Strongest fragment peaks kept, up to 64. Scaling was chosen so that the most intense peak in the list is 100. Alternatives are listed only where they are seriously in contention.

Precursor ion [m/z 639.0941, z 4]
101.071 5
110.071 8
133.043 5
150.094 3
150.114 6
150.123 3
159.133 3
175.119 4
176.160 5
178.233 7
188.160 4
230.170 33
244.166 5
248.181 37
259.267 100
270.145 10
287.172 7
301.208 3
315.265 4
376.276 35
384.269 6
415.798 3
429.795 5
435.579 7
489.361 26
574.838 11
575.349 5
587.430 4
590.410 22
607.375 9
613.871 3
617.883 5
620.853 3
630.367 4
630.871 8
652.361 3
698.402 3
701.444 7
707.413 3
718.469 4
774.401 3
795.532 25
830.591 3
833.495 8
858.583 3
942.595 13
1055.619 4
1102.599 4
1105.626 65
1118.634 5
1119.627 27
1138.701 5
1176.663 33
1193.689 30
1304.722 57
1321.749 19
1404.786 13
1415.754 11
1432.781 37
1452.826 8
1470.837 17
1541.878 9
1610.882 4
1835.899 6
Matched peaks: y1 +K(tmt) 376.276; y2 +L 489.361; y3 +T 590.410; y4 +Q 718.469; y5 +D 833.495; b1 +(tmt)-K(tmt) 587.430; b3 +AH 795.532; b4 +F 942.595; b5 +M(diox) 1105.626; b6 +A 1176.663; b7 +Q 1304.722; b7+++ 435.579; b8 +Q 1432.781; b11 +C(cam)QD 1835.899; y4-NH3 701.444; b8-NH3 1415.754; a8 1404.786; immonium Q 101.071; immonium H 110.071; immonium C(cam) 133.043; cleaved tag 230.170
Ranking:
1. (tmt)-K(tmt)AHFM(diox)AQQC(cam)QDQTLK(tmt) (good)
PTMs: a TMT 6/10/11-plex tag on the N-terminus, a TMT 6/10/11-plex tag on K1, dioxidation on M5, carbamidomethylation on C9 and a TMT 6/10/11-plex tag on K15
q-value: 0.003
Species: Bacillus subtilis

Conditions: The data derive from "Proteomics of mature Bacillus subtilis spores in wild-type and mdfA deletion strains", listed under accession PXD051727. The sample comes from Bacillus subtilis PY79. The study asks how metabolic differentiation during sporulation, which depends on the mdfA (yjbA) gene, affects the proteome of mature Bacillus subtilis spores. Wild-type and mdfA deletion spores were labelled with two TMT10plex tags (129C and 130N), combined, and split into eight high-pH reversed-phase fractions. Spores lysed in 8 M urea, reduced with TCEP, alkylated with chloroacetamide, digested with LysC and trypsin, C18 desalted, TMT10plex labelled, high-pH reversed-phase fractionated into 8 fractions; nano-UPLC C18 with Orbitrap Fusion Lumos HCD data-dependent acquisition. Conditions of this sample: strain: PY79; material: mature spores; extract: high pH reversed-phase peptide fraction; fraction: 6. The proteins underwent trypsin digestion.